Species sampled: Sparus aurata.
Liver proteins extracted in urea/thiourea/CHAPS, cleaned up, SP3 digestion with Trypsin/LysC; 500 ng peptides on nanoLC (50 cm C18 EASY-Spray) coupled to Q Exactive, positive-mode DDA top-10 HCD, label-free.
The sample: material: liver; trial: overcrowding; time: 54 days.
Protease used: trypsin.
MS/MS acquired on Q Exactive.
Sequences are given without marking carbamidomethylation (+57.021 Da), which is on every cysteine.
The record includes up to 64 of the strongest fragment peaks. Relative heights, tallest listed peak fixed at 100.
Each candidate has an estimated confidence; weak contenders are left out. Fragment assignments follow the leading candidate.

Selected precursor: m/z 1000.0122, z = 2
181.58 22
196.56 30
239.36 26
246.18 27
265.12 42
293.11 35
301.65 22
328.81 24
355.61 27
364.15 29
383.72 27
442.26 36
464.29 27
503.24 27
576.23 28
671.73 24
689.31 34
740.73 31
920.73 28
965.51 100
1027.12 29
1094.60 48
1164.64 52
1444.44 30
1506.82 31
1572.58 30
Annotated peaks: 246.18 -> y2; 464.29 -> y4; 965.51 -> y8; 1164.64 -> y10; 1506.82 -> y13; 293.11 -> b2; 364.15 -> b3; 576.23 -> b5-H2O; 689.31 -> b6-H2O; 265.12 -> a2
Leading candidate: EYAETLQAKPEFQAFVK, probability 0.90
Mods: none | Chemical formula: C93H139N21O28 | Precursor mass error: +0.0 ppm | Bond coverage: 7 of 16 | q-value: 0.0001 | Protein: Apolipoprotein A-II (apoa2, A0A671WM58) | Residues: 106-122 | Observed mass: 1998.010 Da | Order not fixed by the main ion series: E1-Y2, T5-Q7, A8-K9, P10-Q13, A14-F15, V16-K17